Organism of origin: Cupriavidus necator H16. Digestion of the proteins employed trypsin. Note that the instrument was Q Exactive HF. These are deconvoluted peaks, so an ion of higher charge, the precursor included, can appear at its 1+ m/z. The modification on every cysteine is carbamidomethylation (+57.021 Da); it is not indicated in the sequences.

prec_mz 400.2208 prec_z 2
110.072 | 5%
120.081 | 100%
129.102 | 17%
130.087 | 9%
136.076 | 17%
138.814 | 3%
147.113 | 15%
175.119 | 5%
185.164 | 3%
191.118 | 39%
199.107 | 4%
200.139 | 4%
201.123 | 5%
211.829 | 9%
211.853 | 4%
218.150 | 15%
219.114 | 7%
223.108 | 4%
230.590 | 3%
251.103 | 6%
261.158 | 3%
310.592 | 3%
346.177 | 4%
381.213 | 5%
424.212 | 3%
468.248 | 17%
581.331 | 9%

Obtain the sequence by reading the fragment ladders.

Given a precursor m/z of 400.2208 and a charge of 2+, the neutral mass equals 798.427 Da.

y ladder, starting at 19.018 for water plus a proton, read from the C-terminus:
y1 147.113: +128.095 = K
y2 218.150: +71.037 = A
y3 381.213: +163.063 = Y
y4 468.248: +87.035 = S
y5 581.331: +113.083 = L/I
The last y ion falls 218.10 short of MH+, which corresponds to a mass that would fit A + F

So far the sequence reads [gap 218.10]LSYAK, with masses in place of the unread parts. Leu and Ile weigh the same, so both are written L.

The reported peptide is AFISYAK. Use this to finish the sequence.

AF weighs 218.106, for the gap of 218.10.
Its calculated mass is 798.428 Da, and the precursor gives 798.427.

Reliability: very high, 99%
Fragment matches:
120.081 immonium F
129.102 y1-H2O
130.087 y1-NH3
136.076 immonium Y
147.113 y1
191.118 a2
200.139 y2-H2O
201.123 y2-NH3
218.150 y2
219.114 b2
223.108 internal-SY-CO
251.103 internal-SY
261.158 internal-FI
381.213 y3
468.248 y4
581.331 y5